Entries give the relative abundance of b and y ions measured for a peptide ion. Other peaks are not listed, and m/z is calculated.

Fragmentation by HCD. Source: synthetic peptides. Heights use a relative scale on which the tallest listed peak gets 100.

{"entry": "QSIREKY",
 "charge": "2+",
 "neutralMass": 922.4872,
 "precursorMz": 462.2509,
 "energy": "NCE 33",
 "masses": [182.081, 216.098, 307.666, 310.176, 354.706, 371.714, 398.222, 485.283, 595.320, 614.326, 708.404, 742.421, 795.436],
 "heights": [100, 11, 16, 22, 4, 71, 12, 13, 41, 63, 73, 44, 100],
 "label": ["y1", "b2", "b5^2", "y2", "y5^2", "b6^2", "y6^2", "b4", "y4", "b5", "y5", "b6", "y6"]}

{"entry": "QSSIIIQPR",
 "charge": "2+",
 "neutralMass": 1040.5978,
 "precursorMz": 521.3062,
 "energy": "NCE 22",
 "masses": [175.119, 216.098, 272.172, 303.130, 313.703, 400.230, 416.214, 513.314, 529.298, 626.398, 642.382, 739.482, 770.441, 826.515, 913.547],
 "heights": [1, 16, 26, 12, 5, 37, 15, 100, 8, 97, 4, 21, 3, 26, 9],
 "label": ["y1", "b2", "y2", "b3", "y5^2", "y3", "b4", "y4", "b5", "y5", "b6", "y6", "b7", "y7", "y8"]}

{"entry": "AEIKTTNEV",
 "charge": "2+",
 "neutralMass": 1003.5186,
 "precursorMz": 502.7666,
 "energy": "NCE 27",
 "masses": [118.086, 201.087, 247.129, 314.171, 361.172, 379.706, 402.727, 442.266, 444.227, 543.314, 563.267, 644.361, 691.362, 758.404, 804.446, 887.447, 933.489],
 "heights": [41, 100, 6, 10, 4, 5, 2, 3, 15, 5, 4, 8, 34, 42, 68, 45, 4],
 "label": ["y1", "b2", "y2", "b3", "y3", "b7^2", "y7^2", "b4", "b8^2", "b5", "y5", "b6", "y6", "b7", "y7", "b8", "y8"]}

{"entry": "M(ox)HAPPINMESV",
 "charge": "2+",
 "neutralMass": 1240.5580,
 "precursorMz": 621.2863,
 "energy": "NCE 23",
 "masses": [118.086, 205.118, 334.161, 356.139, 389.189, 454.710, 465.201, 519.231, 562.747, 663.328, 777.371, 908.412, 1037.454, 1124.486],
 "heights": [23, 100, 15, 26, 31, 45, 25, 59, 54, 49, 95, 35, 91, 20],
 "label": ["y1", "y2", "y3", "b3", "b7^2", "b8^2", "y4", "b9^2", "b10^2", "b6", "b7", "b8", "b9", "b10"]}

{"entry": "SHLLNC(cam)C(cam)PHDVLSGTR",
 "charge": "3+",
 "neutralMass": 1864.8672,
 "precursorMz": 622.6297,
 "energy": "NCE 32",
 "masses": [175.119, 225.098, 333.188, 338.182, 363.174, 420.220, 442.733, 451.266, 491.259, 533.304, 560.245, 565.309, 571.275, 617.758, 632.373, 651.290, 667.292, 708.311, 725.340, 747.400, 764.853, 821.395, 884.458, 981.511, 1141.542, 1301.573, 1415.615],
 "heights": [5, 100, 4, 40, 2, 11, 9, 5, 12, 14, 2, 3, 6, 6, 18, 16, 2, 35, 4, 24, 43, 47, 10, 51, 10, 5, 3],
 "label": ["y1", "b2", "y3", "b3", "b6^2", "y4", "y8^2", "b4", "y9^2", "y5", "b9^2", "b5", "y10^2", "b10^2", "y6", "y11^2", "b11^2", "y12^2", "b6", "y7", "y13^2", "y14^2", "y8", "y9", "y10", "y11", "y12"]}

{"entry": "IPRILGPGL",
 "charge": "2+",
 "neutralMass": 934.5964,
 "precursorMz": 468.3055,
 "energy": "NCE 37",
 "masses": [132.102, 189.123, 211.144, 286.176, 343.198, 367.245, 402.758, 456.282, 480.329, 593.413, 650.435, 725.467, 804.509, 822.520],
 "heights": [20, 2, 1, 28, 13, 23, 3, 1, 22, 14, 97, 16, 28, 100],
 "label": ["y1", "y2", "b2", "y3", "y4", "b3", "b8^2", "y5", "b4", "b5", "b6", "y7", "b8", "y8"]}

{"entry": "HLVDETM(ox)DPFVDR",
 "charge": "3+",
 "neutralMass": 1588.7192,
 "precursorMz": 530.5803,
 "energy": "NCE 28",
 "masses": [175.119, 251.150, 290.146, 317.171, 348.172, 350.219, 374.685, 389.214, 421.689, 448.203, 465.246, 536.283, 594.288, 633.336, 695.336, 748.362, 842.371, 895.398, 957.398],
 "heights": [13, 15, 5, 39, 2, 6, 5, 14, 2, 3, 12, 19, 18, 100, 17, 29, 3, 7, 16],
 "label": ["y1", "b2", "y2", "y5^2", "b6^2", "b3", "y6^2", "y3", "b7^2", "y7^2", "b4", "y4", "b5", "y5", "b6", "y6", "b7", "y7", "b8"]}

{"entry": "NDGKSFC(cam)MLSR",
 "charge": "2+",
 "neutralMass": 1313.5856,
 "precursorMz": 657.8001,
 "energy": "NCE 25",
 "masses": [175.119, 230.077, 262.151, 287.099, 375.235, 415.194, 502.226, 506.276, 514.754, 543.265, 600.779, 649.294, 666.306, 813.375, 900.407, 940.365, 1028.502, 1053.449, 1085.523, 1140.481],
 "heights": [6, 15, 7, 8, 4, 10, 8, 4, 10, 85, 24, 100, 19, 22, 86, 2, 4, 2, 10, 2],
 "label": ["y1", "b2", "y2", "b3", "y3", "b4", "b5", "y4", "y8^2", "y9^2", "y10^2", "b6", "y5", "y6", "y7", "b8", "y8", "b9", "y9", "b10"]}